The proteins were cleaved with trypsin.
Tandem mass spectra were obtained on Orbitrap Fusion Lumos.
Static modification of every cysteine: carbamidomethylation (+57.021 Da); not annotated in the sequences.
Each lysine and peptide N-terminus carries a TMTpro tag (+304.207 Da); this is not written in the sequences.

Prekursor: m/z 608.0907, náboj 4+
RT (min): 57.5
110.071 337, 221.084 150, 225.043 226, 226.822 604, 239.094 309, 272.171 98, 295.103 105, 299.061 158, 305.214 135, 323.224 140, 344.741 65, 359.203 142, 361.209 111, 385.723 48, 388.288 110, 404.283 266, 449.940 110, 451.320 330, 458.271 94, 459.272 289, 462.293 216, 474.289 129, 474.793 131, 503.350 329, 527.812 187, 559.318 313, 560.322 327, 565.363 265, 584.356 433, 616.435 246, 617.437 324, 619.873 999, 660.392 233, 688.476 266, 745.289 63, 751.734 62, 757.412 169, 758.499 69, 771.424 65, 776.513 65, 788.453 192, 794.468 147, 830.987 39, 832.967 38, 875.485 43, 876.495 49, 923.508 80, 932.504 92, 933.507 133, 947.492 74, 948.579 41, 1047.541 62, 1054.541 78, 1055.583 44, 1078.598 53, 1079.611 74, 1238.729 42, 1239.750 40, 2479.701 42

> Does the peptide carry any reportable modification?
The answer is yes: deamidation on N3.

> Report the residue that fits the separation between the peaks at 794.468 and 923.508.
The observed gap, 129.040, agrees with the residue mass of glutamate (E), 129.043.

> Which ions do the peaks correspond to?
451.320 y1, 565.363 y2, 794.468 y4, 923.508 y5, 1054.541 y6, 462.293 b3++, 527.812 b4++, 584.356 b5++, 1238.729 b6, 619.873 b6++, 459.272 b7+++, 110.071 immonium H, 305.214 tag ion

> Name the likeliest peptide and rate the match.
KAN(deam)MLAHMETQNK
Estimated probability: 0.95

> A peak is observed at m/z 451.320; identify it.
m/z 451.320 is y1: the last residue (K), charge 1+.

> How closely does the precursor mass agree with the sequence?
The m/z calculates to 608.0920, so the error is -2.1 ppm.